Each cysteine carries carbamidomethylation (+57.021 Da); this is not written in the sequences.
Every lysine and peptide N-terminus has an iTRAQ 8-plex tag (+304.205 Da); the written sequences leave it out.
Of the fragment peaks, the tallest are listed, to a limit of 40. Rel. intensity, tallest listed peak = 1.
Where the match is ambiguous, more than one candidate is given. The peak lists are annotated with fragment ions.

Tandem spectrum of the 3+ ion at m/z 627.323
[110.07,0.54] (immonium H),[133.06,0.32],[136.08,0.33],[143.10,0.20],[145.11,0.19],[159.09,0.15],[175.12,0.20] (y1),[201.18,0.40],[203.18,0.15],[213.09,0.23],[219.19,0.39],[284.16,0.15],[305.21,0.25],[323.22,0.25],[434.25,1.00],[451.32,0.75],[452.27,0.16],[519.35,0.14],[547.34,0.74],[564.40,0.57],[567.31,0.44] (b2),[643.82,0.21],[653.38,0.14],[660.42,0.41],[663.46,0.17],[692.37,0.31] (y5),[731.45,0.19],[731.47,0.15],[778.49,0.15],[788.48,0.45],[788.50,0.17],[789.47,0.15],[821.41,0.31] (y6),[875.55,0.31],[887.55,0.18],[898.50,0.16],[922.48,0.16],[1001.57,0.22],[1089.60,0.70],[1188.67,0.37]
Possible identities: {"FN(deam)LAGNHEQEFLR": 0.80}
Observed mass: 1878.947 Da

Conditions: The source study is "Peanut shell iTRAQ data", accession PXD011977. The origin of the sample is Arachis hypogaea. The sample: run type: fraction series; material: shell; extract: high-pH reversed-phase peptide fraction; itraq channels: mixed treatment conditions. The protease here was trypsin. The mass spectrometer was TripleTOF 5600.